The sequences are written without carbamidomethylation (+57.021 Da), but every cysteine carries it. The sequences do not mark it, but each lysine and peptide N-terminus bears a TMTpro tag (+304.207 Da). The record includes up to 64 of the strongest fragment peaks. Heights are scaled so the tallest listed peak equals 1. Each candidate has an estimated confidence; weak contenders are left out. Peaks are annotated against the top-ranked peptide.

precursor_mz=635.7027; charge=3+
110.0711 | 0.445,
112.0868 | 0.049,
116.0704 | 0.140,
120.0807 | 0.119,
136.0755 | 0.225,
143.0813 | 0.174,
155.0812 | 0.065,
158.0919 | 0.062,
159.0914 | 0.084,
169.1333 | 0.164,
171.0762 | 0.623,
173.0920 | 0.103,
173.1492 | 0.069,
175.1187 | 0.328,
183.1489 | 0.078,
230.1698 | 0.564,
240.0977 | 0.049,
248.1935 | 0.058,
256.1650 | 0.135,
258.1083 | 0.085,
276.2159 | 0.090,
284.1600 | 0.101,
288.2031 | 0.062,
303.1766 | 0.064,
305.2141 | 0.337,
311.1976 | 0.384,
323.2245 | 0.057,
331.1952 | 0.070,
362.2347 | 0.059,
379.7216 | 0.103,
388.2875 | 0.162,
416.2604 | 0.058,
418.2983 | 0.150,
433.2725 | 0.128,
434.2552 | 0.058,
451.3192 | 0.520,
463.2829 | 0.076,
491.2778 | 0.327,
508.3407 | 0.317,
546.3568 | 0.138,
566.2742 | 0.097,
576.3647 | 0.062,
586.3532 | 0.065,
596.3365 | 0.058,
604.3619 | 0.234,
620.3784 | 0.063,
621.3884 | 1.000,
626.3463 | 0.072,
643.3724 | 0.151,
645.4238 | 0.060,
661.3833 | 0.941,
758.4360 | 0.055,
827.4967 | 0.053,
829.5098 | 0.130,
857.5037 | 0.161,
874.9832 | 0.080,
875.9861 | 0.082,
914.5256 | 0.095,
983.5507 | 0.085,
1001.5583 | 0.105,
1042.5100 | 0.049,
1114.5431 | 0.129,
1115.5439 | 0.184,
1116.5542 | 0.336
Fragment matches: 451.32 y1; 508.34 y2; 621.39 y3; 311.20 y3++; 362.23 b1; 491.28 b2; 604.36 b3; 661.38 b4; 758.44 b5; 857.50 b6; 914.53 b7; 1001.56 b8; 586.35 b3-H2O; 643.37 b4-H2O; 983.55 b8-H2O; 463.28 a2; 576.36 a3; 829.51 a6; 143.08 internal-P(ox)G-CO; 155.08 internal-GP; 171.08 internal-P(ox)G; 240.10 internal-GSP(ox)-H2O; 258.11 internal-GSP(ox); 284.16 internal-P(ox)GL; 305.21 intact tag
Best hit: GELGPVGSP(ox)GLP(ox)GK
Confidence: 70%
Measured neutral mass: 1904.086 Da

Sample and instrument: Derived from Homo sapiens. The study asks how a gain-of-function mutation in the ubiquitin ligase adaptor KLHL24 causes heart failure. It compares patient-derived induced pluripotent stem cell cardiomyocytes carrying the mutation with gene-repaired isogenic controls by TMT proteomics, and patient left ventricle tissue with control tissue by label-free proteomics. Enzymatic digestion was performed using trypsin. MS2 spectra: HCD, acquired on Orbitrap Exploris 480.